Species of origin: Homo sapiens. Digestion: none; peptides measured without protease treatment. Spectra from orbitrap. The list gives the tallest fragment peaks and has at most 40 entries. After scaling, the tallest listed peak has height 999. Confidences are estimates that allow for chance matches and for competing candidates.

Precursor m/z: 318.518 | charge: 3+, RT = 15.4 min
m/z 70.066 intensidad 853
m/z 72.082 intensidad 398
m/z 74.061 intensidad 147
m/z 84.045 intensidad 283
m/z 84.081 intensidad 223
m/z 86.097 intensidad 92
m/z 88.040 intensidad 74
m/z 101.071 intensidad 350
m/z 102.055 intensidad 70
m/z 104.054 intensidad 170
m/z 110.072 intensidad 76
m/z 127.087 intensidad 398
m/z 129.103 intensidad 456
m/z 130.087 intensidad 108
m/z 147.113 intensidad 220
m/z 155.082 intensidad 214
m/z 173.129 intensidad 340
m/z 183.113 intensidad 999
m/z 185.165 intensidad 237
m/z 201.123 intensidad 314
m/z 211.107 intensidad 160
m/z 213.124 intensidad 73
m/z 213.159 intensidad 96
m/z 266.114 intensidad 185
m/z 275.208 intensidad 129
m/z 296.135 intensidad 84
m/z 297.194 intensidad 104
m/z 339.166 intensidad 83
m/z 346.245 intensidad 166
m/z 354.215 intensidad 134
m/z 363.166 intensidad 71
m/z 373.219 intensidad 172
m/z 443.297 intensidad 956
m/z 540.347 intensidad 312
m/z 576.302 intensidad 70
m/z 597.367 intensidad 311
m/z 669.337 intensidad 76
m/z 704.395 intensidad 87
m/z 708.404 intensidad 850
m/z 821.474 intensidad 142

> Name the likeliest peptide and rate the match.
EVQGPPAKK
Estimated probability: 99%
Lower-ranked matches: -

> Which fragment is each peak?
147.113 is y1, 74.061 is y1(2+), 275.208 is y2, 346.245 is y3, 443.297 is y4, 540.347 is y5, 597.367 is y6, 129.103 is y1-H2O, 130.087 is y1-NH3, 708.404 is y7-NH3, 211.107 is b2-H2O, 339.166 is b3-H2O, 102.055 is a1, 201.123 is a2, 127.087 is GP-CO internal, 155.082 is GP internal, 297.194 is PAK internal, 70.066 is immonium P, 72.082 is immonium V, 84.045 is immonium E-H2O, 84.081 is immonium K-NH3, 101.071 is immonium Q

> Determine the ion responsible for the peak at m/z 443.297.
Assignment for m/z 443.297: y4, i.e. the last 4 residues (PAKK), charge 1+.